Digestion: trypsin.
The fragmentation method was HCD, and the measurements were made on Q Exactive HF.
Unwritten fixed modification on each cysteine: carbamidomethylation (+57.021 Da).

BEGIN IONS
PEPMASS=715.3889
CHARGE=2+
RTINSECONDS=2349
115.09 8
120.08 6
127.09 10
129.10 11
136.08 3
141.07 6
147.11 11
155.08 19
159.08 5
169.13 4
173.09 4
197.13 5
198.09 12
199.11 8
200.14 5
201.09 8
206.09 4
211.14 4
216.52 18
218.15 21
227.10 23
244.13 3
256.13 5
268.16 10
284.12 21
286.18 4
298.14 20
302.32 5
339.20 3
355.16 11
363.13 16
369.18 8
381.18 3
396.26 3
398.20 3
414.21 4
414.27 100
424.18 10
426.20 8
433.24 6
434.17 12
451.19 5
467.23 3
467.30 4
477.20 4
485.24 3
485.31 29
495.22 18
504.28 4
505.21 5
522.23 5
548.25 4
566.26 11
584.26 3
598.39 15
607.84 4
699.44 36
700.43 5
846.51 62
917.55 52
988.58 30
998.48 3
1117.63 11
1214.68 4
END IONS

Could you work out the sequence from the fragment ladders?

Precursor m/z 715.3889, charge 2+, neutral mass 1428.763 Da.

y series, read from the C-terminus, starting from water plus a proton (19.018):
y1 147.11: +128.09 = K
y2 218.15: +71.04 = A
y4 414.27: +196.12 = a gap that could be P + V
y5 485.31: +71.04 = A
y6 598.39: +113.08 = L/I
y7 699.44: +101.05 = T
y8 846.51: +147.07 = F
y9 917.55: +71.04 = A
y10 988.58: +71.03 = A
y11 1117.63: +129.05 = E
y12 1214.68: +97.05 = P
Last y ion to whole peptide (MH+): 215.09 = a gap that could be N + T, or Q + S

b series, N-terminal residue first, counted from a proton (1.007):
b2 159.08: +158.07 = a gap that could be A + S, or G + T
b 584.26: +425.18 = a gap, left open

The complement of y 1214.68 lies 57.02 from b 159.08: G

That gives [158.07 Da]GPEAAFTLA[196.12 Da]AK; these steps do not settle the rest. L is written for L/I.

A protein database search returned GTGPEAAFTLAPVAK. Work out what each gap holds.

The gap of 158.07 is GT, calculated 158.069.
The gap of 196.12 is PV, calculated 196.121.
Peptide mass: 1428.761 Da (calculated).

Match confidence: 99%
Assignments:
  414.27 y4
  846.51 y8
  917.55 y9
  699.44 y7
  988.58 y10
  485.31 y5
  227.10 internal-PE
  218.15 y2
  284.12 internal-GPE
  298.14 internal-PEA
  155.08 internal-GP
  495.22 b6-H2O
  598.39 y6
  198.09 b3-H2O
  129.10 y1-H2O
  566.26 b7-H2O
  1117.63 y11
  147.11 y1
  355.16 internal-GPEA
  424.18 b5-H2O
  127.09 internal-GP-CO
  268.16 internal-APV
  199.11 internal-PE-CO
  369.18 internal-PEAA
  201.09 internal-EA
  120.08 F immonium
  141.07 b2-H2O
  433.24 internal-AFTL
  200.14 y2-H2O
  256.13 internal-TGP
  197.13 internal-PV
  159.08 b2
  607.84 y12 2+
  169.13 internal-PV-CO
  286.18 internal-TLA
  173.09 internal-EA-CO
  1214.68 y12
  396.26 y4-H2O
  584.26 b7
  339.20 internal-APVA